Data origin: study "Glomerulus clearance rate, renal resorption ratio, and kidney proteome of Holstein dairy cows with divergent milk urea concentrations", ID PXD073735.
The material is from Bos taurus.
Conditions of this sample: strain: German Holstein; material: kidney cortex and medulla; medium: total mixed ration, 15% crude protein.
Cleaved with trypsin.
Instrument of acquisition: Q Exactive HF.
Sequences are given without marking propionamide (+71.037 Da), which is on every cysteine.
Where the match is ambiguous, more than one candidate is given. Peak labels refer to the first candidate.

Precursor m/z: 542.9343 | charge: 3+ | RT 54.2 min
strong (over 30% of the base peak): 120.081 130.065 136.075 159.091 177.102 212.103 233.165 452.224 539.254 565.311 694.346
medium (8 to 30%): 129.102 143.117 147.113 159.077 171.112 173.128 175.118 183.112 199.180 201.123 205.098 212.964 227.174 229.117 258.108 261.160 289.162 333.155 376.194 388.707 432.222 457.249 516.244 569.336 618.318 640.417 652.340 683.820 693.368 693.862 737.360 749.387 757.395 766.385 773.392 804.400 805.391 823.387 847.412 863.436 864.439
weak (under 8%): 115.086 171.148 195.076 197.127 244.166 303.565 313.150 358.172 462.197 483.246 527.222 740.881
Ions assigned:
175.118	y1
289.162	y2
452.224	y3
565.311	y4
694.346	y5
823.387	y6
683.820	y10²⁺
261.160	b2
618.318	b5
804.400	b6
805.391	y6-H2O
233.165	a2
358.172	int. KDN
120.081	imm F
136.075	imm Y
159.091	imm W
Rank 1: FIKDNWEELYNR
Est. probability: 99%
Not ruled out: none in contention
Modifications: none | Chemical formula: C75H107N19O22 | Calculated monoisotopic mass: 1625.7838 Da | Cleavages seen: 8 of 11 | Taxon: Bos taurus | Neutral mass: 1625.781 Da
Likely co-fragmented peptide: GFQEVVTPNIYNSR (3+, m/z 541.94): b2 205.098, b3 333.155, y3 376.194, b4 462.197, y4 539.254, y5 652.340, y6 766.385, y7 863.436